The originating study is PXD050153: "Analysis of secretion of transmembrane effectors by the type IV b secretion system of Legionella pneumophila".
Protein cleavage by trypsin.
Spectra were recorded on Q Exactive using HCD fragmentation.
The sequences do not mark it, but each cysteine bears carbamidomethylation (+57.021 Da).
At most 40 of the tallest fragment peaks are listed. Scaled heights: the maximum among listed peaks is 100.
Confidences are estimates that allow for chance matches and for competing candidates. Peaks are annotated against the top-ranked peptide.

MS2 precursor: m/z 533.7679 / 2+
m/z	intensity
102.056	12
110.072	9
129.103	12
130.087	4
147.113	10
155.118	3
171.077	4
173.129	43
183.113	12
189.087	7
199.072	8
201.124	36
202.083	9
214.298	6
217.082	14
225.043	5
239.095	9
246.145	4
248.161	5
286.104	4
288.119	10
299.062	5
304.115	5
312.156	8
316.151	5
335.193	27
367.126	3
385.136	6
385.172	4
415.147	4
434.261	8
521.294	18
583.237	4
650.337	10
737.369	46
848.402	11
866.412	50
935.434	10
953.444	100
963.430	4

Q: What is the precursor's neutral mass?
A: Take the m/z, subtract 1.00728, multiply what remains by 2, and you get 1065.521 Da.

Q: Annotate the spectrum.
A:
147.113 → y1 +K
248.161 → y2 +T
335.193 → y3 +S
434.261 → y4 +V
521.294 → y5 +S
650.337 → y6 +E
737.369 → y7 +S
866.412 → y8 +E
953.444 → y9 +S
201.124 → b2 +IS
129.103 → y1-H2O
130.087 → y1-NH3
848.402 → y8-H2O
935.434 → y9-H2O
183.113 → b2-H2O
312.156 → b3-H2O
173.129 → a2
171.077 → int ST-H2O
189.087 → int ST
199.072 → int SE-H2O
217.082 → int SE
286.104 → int SES-H2O
304.115 → int SES
316.151 → int ESV
102.056 → E immonium

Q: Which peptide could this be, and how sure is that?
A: ISESESVSTK
Confidence in the match: high

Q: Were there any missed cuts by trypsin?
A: No missed cleavages.

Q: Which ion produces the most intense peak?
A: mz=953.444; ion=y9; description=the last 9 residues (SESESVSTK), charge 1+

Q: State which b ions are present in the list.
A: b2.